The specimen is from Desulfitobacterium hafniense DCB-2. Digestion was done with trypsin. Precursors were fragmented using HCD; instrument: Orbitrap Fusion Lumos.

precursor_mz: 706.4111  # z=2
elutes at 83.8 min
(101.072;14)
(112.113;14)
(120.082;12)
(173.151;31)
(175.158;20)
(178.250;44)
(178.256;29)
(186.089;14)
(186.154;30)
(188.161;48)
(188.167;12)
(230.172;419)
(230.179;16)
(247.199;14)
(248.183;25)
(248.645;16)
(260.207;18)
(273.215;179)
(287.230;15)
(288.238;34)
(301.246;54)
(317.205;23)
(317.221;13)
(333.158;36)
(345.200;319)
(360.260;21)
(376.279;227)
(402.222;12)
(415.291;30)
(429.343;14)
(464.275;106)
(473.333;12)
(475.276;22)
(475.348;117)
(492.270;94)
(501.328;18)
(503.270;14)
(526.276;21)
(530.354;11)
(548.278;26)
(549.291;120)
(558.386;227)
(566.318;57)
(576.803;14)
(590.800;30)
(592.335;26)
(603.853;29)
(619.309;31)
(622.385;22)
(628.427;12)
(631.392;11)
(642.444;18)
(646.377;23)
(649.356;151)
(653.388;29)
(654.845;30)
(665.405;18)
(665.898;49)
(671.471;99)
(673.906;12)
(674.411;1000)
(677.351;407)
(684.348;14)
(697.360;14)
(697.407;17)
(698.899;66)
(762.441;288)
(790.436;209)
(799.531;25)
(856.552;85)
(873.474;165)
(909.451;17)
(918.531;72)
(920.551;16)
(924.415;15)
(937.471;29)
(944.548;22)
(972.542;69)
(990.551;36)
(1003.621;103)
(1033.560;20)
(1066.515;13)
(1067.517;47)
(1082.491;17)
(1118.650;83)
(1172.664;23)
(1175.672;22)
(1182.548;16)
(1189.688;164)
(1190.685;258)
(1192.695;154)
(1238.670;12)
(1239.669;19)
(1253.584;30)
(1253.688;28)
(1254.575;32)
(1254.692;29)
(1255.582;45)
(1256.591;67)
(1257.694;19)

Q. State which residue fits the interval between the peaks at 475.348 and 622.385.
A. The two peaks differ by 147.037; this matches methionine (M) with oxidation, residue mass 147.035.

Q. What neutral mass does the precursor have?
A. The neutral mass is 1410.808 Da, from (m/z − 1.00728) × 2.

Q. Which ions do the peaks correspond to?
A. y1 +K(+229.16) = 376.279; y2 +V = 475.348; y3 +M(+15.99) = 622.385; y6 +GQI = 920.551; b1 +(+229.16)-D = 345.200; b2 +F = 492.270; b3 +G = 549.291; b4 +Q = 677.351; b5 +I = 790.436; b6 +M(+15.99) = 937.471; y3-64 = 558.386; y4-64 = 671.471; y5-64 = 799.531; y6-64 = 856.552; y7-64 = 1003.621; b6-64 = 873.474; b7-64 = 972.542; a1 = 317.205; a2 = 464.275; a4 = 649.356; a5 = 762.441; prec-64^2 = 674.411; prec-18^2 = 697.407; int(FGQ) = 333.158; immonium Q = 101.072; immonium F = 120.082; tag ion = 230.172

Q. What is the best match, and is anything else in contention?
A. (+229.16)-DFGQIM(+15.99)VK(+229.16)
Posterior probability: 99%